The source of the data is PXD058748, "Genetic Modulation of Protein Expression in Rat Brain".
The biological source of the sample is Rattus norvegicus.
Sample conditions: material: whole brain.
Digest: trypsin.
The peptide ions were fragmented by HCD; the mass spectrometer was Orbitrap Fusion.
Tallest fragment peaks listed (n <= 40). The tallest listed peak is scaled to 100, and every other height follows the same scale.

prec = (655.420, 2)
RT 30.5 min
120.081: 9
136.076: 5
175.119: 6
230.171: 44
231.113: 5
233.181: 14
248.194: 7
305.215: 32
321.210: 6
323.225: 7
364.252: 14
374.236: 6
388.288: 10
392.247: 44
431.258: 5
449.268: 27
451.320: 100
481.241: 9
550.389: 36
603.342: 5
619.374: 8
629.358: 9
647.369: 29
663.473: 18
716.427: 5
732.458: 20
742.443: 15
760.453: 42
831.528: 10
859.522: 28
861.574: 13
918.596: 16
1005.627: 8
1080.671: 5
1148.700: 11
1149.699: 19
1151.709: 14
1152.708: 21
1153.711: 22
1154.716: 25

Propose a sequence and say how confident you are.
(tmtpro)-SGPTLVK(tmtpro)
Match probability: 0.98

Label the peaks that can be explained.
* 305.215 = tag ion
* 364.252 = a1
* 392.247 = b1
* 431.258 = b2-H2O
* 449.268 = b2
* 451.320 = y1
* 550.389 = y2
* 619.374 = a4
* 629.358 = b4-H2O
* 647.369 = b4
* 663.473 = y3
* 732.458 = a5
* 742.443 = b5-H2O
* 760.453 = b5
* 831.528 = a6
* 859.522 = b6
* 861.574 = y5
* 918.596 = y6

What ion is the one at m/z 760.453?
At m/z 760.453 the ion is b5, which denotes the first 5 residues (SGPTL), charge 1+.